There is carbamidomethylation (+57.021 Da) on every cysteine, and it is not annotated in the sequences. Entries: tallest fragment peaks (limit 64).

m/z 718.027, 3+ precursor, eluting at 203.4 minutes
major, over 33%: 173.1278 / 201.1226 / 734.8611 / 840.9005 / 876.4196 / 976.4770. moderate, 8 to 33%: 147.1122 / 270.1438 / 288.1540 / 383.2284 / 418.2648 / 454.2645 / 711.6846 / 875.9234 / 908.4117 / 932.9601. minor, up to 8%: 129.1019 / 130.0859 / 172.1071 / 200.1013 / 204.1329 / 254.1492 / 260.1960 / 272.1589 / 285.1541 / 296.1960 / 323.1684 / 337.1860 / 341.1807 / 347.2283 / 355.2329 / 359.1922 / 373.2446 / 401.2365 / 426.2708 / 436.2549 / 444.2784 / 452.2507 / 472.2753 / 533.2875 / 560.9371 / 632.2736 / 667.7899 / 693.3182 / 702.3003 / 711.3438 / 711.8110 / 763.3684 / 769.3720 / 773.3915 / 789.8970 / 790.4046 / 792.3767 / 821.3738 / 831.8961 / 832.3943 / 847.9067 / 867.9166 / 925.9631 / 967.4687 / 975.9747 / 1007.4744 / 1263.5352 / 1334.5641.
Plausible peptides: {"SLSLAPDGRTFVSGACDASIK": "confident, 99%"}
Modifications: only the fixed ones
Molecular formula: C91H150N26O32S
Calculated mass: 2151.0630 Da
From protein: Guanine nucleotide-binding protein G(I)/G(S)/G(T) subunit beta-2 (GNB2, P62879)
Protein positions: 189-209
Neutral mass: 2151.059 Da
Marked peaks: 129.1019 is y1-H2O, 130.0859 is y1-NH3, 147.1122 is y1, 173.1278 is a2, 201.1226 is b2, 254.1492 is int SLA-H2O, 260.1960 is y2, 270.1438 is b3-H2O, 272.1589 is int SLA, 288.1540 is b3, 347.2283 is y3, 373.2446 is a4, 383.2284 is b4-H2O, 401.2365 is b4, 418.2648 is y4, 444.2784 is a5, 454.2645 is b5-H2O, 472.2753 is b5, 533.2875 is y5, 693.3182 is y6, 734.8611 is y14++, 792.3767 is y15++, 821.3738 is y8, 831.8961 is y16-H2O++, 832.3943 is y16-NH3++, 840.9005 is y16++, 876.4196 is y17++, 908.4117 is y9, 932.9601 is y18++, 967.4687 is y19-H2O++, 976.4770 is y19++, 1007.4744 is y10

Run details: Material from Homo sapiens was analysed. Sample details: material: colorectal tissue, microdissected cells (FFPE); clinical group: normal mucosa. Fragmentation mode: HCD.